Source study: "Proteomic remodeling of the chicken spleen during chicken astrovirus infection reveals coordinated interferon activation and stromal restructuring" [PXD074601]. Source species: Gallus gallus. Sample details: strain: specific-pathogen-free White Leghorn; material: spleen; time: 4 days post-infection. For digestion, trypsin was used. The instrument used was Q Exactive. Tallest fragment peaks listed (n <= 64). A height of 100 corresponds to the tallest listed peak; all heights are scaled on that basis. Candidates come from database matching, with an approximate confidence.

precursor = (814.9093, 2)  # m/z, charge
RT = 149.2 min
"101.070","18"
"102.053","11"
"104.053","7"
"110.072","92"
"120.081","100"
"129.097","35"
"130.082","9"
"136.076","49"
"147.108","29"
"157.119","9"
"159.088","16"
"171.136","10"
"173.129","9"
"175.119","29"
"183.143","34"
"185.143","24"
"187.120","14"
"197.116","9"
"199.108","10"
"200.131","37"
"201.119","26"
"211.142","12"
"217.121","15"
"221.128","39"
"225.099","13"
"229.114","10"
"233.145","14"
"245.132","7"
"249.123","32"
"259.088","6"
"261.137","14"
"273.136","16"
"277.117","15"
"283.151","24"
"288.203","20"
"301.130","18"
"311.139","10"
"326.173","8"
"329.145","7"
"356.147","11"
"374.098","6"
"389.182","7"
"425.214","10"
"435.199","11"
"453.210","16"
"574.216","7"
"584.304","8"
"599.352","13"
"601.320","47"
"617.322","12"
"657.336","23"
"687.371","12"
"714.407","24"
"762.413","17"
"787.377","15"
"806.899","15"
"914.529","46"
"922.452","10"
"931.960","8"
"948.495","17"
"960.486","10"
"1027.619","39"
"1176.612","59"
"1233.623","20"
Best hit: DLSHC[Methylthio]LSLLPISER (0.99)
Error: -1.3 ppm
Order taken from the database: D1-L2, S7-L8, P10-E13
What each peak is: 102.053 immonium E, 110.072 immonium H, 175.119 y_1, 229.114 b_2, 425.214 a_4, 435.199 b_4-18, 453.210 b_4, 584.304 y_5-17, 601.320 y_5, 657.336 y_11^2+, 714.407 y_6, 914.529 y_8, 1027.619 y_9, 1176.612 y_10